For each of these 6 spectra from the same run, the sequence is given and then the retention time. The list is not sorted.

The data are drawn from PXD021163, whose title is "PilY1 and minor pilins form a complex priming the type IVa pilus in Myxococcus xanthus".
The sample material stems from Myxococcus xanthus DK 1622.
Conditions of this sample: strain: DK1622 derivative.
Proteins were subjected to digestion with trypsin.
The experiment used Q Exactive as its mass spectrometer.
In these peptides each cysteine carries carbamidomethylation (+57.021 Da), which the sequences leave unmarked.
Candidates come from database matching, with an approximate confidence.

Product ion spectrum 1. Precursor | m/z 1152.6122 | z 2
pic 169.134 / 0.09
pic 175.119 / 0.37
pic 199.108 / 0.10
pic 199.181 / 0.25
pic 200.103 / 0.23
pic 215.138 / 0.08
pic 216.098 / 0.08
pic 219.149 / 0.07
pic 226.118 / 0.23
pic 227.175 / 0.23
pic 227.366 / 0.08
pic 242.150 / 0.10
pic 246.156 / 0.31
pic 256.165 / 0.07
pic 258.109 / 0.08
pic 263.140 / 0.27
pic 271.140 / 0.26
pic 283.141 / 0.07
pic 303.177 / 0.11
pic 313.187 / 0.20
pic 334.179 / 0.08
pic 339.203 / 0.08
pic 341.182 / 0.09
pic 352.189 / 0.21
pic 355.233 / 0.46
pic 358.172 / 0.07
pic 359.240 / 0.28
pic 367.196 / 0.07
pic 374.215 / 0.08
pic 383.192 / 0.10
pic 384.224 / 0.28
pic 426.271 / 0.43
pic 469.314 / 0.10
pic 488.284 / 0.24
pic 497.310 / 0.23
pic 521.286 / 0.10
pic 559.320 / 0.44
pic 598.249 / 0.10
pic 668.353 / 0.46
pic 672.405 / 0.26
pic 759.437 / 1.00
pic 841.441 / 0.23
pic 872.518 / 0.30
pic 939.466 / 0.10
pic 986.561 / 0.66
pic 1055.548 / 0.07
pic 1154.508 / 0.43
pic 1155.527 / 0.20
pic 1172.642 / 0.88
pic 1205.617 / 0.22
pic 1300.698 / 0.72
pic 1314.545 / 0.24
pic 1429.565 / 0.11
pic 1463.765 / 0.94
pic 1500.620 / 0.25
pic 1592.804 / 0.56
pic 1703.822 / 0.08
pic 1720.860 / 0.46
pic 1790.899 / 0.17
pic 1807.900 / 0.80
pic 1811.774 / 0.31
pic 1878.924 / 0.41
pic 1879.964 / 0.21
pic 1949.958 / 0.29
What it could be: {"LIQAASQEYQWNISLAELAR": "90%"}
Peak annotations: {"175.119": "y1", "199.181": "a2", "200.103": "QA internal", "216.098": "SQ internal", "227.175": "b2", "242.150": "IQ internal", "246.156": "y2", "258.109": "QE internal", "271.140": "QAA internal", "313.187": "IQA internal", "355.233": "b3", "358.172": "QAAS internal", "359.240": "y3", "384.224": "IQAA internal", "426.271": "b4", "469.314": "a5", "488.284": "y4", "497.310": "b5", "559.320": "y5", "672.405": "y6", "759.437": "y7", "841.441": "b8", "872.518": "y8", "986.561": "y9", "1172.642": "y10", "1300.698": "y11", "1463.765": "y12", "1592.804": "y13", "1703.822": "y14-NH3", "1720.860": "y14", "1807.900": "y15", "1878.924": "y16", "1949.958": "y17"}
Recorded at 94.6 min

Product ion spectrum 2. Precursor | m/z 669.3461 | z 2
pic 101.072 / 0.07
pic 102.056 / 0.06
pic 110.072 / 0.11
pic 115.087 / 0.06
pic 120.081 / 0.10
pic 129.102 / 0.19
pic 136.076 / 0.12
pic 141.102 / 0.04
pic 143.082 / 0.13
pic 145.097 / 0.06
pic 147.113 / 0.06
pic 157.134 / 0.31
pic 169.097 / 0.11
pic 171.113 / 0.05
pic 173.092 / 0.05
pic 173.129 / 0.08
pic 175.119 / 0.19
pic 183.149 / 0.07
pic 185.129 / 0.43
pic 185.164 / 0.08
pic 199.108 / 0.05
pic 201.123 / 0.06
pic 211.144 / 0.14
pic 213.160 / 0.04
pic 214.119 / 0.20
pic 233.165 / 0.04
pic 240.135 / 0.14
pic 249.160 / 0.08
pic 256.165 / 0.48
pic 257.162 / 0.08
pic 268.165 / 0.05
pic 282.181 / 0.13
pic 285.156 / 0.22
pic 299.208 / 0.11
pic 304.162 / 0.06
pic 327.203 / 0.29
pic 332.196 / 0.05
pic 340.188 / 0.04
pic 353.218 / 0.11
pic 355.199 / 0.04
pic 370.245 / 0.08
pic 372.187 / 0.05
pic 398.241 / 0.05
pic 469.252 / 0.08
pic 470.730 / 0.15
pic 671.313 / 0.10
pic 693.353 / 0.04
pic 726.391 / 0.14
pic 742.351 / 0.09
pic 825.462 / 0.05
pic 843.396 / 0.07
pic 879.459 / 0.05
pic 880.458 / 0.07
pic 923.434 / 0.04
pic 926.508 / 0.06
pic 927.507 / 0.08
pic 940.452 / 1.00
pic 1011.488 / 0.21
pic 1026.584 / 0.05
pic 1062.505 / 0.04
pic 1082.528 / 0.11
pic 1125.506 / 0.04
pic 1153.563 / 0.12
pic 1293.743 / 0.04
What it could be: {"ALAAAPTAGYFER": "99%"}
Peak annotations: {"102.056": "imm E", "115.087": "AA-CO internal", "120.081": "imm F", "136.076": "imm Y", "141.102": "AP-CO internal", "143.082": "AA internal", "145.097": "TA-CO internal", "157.134": "a2", "169.097": "AP internal", "171.113": "PT-CO internal", "173.092": "TA internal", "175.119": "y1", "185.129": "b2", "199.108": "PT internal", "214.119": "AAA internal", "240.135": "AAP internal", "256.165": "b3", "299.208": "a4", "304.162": "y2", "327.203": "b4", "370.245": "a5", "398.241": "b5", "470.730": "y8^2+", "671.313": "y5", "742.351": "y6", "843.396": "y7", "923.434": "y8-NH3", "940.452": "y8", "1011.488": "y9", "1082.528": "y10", "1153.563": "y11"}
Recorded at 50.5 min

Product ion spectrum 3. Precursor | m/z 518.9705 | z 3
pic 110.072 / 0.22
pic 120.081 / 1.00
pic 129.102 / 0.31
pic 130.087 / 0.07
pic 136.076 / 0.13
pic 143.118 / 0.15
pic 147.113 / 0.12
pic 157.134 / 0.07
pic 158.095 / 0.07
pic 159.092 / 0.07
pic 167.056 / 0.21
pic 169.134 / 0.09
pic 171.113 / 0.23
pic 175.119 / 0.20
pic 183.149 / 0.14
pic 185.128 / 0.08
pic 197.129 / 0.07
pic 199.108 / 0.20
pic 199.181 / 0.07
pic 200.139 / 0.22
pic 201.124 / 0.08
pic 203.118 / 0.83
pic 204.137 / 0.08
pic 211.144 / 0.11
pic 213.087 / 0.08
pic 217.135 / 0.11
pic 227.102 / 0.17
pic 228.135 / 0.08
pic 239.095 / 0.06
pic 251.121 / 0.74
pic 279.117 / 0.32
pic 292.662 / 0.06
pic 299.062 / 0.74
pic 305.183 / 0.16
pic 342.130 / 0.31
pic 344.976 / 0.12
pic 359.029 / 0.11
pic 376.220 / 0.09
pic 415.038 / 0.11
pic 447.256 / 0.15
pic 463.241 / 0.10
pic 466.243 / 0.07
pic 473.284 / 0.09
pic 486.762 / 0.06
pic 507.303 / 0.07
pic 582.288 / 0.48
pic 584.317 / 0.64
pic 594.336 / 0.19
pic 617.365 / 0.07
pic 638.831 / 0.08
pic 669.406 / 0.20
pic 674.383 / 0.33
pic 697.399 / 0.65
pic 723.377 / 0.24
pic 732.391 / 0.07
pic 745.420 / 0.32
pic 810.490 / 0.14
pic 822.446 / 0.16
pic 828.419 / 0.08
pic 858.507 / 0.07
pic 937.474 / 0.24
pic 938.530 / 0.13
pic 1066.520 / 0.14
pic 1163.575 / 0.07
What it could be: {"RLDAQLLAGVAAASAK": "99%"}
Peak annotations: {"129.102": "y1-H2O", "130.087": "y1-NH3", "147.113": "y1", "200.139": "y2-H2O", "201.124": "y2-NH3", "228.135": "AGV internal", "292.662": "b5^2+", "305.183": "y3", "376.220": "y4", "447.256": "y5", "584.317": "b5", "617.365": "y7", "669.406": "a6", "674.383": "y8", "697.399": "b6", "745.420": "y9", "810.490": "b7", "858.507": "y10"}
Further peaks fit a co-eluting peptide: FMLPEDVESGFRK (3+), giving b2 279.117, y4 507.303, y5 594.336, y6 723.377, y7 822.446, y8 937.474, y9 1066.520, y10 1163.575
Recorded at 63.8 min

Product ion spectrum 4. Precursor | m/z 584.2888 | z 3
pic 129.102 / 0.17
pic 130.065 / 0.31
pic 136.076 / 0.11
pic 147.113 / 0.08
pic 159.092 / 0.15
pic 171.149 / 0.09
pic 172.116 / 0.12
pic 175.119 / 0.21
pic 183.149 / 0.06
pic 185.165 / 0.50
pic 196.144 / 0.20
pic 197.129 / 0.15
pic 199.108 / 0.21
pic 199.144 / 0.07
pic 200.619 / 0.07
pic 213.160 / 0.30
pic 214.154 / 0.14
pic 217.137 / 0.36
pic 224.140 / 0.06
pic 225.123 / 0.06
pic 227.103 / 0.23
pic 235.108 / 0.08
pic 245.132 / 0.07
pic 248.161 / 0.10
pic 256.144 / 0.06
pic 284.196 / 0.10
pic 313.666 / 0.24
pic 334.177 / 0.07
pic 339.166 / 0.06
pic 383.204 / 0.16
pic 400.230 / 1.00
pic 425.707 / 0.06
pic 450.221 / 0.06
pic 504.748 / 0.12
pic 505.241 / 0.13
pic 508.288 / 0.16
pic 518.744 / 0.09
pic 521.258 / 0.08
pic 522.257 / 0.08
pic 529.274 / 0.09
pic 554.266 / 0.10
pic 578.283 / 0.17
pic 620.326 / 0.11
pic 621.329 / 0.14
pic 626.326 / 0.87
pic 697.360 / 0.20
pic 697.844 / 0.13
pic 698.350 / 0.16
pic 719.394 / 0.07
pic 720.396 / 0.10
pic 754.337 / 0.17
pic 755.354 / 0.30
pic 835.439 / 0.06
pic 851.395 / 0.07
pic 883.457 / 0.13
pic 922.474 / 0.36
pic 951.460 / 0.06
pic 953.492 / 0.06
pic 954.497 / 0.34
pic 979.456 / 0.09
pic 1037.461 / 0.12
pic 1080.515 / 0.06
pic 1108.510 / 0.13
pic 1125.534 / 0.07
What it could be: {"QLDEREPWAPEPGAR": "99%"}
Peak annotations: {"159.092": "imm W", "175.119": "y1", "199.108": "EP-CO internal", "200.619": "y4^2+", "214.154": "a2", "224.140": "b2-H2O", "225.123": "b2-NH3", "227.103": "EP internal", "313.666": "y6^2+", "339.166": "b3-H2O", "383.204": "y4-NH3", "400.230": "y4", "425.707": "b7-H2O^2+", "518.744": "b8-H2O^2+", "529.274": "y5", "554.266": "b9-H2O^2+", "578.283": "prec-H2O^3+", "626.326": "y6", "697.360": "y7", "697.844": "y12^2+", "698.350": "y12^2+ isotope", "754.337": "b6-NH3", "755.354": "y13^2+", "851.395": "b7-NH3", "1037.461": "b8-NH3", "1108.510": "b9-NH3", "1125.534": "b9"}
Recorded at 39.6 min

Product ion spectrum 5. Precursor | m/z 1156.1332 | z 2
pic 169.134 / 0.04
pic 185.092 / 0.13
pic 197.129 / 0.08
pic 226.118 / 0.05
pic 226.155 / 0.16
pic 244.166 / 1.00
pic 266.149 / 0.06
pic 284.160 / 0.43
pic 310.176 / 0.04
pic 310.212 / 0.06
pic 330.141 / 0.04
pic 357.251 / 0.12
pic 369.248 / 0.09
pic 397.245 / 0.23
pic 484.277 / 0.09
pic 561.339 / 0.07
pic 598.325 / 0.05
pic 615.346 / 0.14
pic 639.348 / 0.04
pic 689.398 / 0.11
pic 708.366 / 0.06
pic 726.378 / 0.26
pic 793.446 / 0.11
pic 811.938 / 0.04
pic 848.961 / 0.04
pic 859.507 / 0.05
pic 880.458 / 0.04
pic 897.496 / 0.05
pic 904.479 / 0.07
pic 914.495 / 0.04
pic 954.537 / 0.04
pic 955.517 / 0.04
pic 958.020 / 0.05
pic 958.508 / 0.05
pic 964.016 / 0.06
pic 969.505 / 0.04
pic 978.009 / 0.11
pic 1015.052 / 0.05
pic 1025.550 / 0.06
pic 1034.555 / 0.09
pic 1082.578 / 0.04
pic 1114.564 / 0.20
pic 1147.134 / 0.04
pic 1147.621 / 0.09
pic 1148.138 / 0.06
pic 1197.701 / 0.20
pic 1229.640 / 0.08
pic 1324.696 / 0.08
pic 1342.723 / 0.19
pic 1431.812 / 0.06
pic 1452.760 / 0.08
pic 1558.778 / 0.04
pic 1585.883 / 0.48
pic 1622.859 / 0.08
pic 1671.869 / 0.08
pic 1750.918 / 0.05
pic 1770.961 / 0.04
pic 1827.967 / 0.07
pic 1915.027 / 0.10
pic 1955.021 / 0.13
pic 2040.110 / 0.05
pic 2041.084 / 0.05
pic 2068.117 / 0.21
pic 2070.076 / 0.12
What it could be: {"SPVISGGQPGPHPIQGIGAGFIPK": "98%"}
Peak annotations: {"169.134": "PV-CO internal", "185.092": "b2", "197.129": "PV internal", "226.118": "QP internal", "226.155": "y2-H2O", "244.166": "y2", "266.149": "b3-H2O", "284.160": "b3", "310.212": "PVI internal", "330.141": "SGGQ internal", "357.251": "y3", "369.248": "a4", "397.245": "b4", "484.277": "b5", "561.339": "y5", "598.325": "b7", "615.346": "y6-NH3", "689.398": "y7", "708.366": "b8-H2O", "726.378": "b8", "793.446": "y16^2+", "811.938": "b17^2+", "848.961": "y17-NH3^2+", "859.507": "y9", "880.458": "b10", "904.479": "b20^2+", "914.495": "y19^2+", "958.020": "y20^2+", "969.505": "b21-NH3^2+", "978.009": "b21^2+", "1025.550": "b22-H2O^2+", "1034.555": "b22^2+", "1114.564": "b12", "1147.134": "prec-H2O^2+", "1147.621": "prec-NH3^2+", "1197.701": "y12", "1324.696": "b14", "1431.812": "y14", "1452.760": "b15", "1585.883": "y16", "1622.859": "b17", "1750.918": "b19", "1770.961": "y18", "1827.967": "y19", "1915.027": "y20", "1955.021": "b21", "2040.110": "a22", "2068.117": "b22"}
Recorded at 68.9 min

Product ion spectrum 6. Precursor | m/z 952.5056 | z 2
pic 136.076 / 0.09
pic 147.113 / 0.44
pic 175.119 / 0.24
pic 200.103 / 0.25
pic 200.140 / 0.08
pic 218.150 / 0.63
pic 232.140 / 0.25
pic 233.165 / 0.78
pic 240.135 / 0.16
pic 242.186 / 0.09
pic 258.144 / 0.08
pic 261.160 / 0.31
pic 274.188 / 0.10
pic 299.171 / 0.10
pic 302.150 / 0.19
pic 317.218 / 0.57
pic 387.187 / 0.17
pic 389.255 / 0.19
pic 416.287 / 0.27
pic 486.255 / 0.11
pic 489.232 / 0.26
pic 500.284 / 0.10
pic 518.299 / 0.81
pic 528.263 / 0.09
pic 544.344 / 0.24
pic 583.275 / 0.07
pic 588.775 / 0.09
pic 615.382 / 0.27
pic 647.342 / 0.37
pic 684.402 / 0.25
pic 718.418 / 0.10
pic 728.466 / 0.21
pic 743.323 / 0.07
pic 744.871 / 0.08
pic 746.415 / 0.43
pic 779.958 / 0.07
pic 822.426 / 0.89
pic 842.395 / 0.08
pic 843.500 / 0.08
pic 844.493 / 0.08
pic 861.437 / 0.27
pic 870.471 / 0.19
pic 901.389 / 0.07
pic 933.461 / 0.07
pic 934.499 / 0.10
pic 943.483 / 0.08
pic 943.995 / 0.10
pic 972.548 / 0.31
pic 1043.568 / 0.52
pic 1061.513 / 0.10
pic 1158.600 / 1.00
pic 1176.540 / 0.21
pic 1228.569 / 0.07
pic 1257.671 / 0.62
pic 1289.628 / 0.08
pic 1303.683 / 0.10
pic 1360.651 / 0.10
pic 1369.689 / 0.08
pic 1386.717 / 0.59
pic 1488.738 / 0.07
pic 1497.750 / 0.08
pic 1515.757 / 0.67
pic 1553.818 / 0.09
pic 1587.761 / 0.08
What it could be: {"FLKEEVDAEDIAQVVAK": "99%"}
Peak annotations: {"147.113": "y1", "200.103": "AQ internal", "200.140": "y2-H2O", "218.150": "y2", "233.165": "a2", "240.135": "KE-H2O internal", "242.186": "LK internal", "258.144": "KE internal", "261.160": "b2", "299.171": "AQV internal", "317.218": "y3", "387.187": "KEE internal", "389.255": "b3", "416.287": "y4", "486.255": "KEEV internal", "500.284": "b4-H2O", "518.299": "b4", "544.344": "y5", "588.775": "b10^2+", "615.382": "y6", "647.342": "b5", "718.418": "a6", "728.466": "y7", "744.871": "b13^2+", "746.415": "b6", "822.426": "y15^2+", "843.500": "y8", "861.437": "b7", "943.995": "prec-NH3^2+", "972.548": "y9", "1043.568": "y10", "1061.513": "b9", "1158.600": "y11", "1176.540": "b10", "1257.671": "y12", "1289.628": "b11", "1360.651": "b12", "1369.689": "y13-NH3", "1386.717": "y13", "1488.738": "b13", "1497.750": "y14-H2O", "1515.757": "y14"}
Recorded at 69.1 min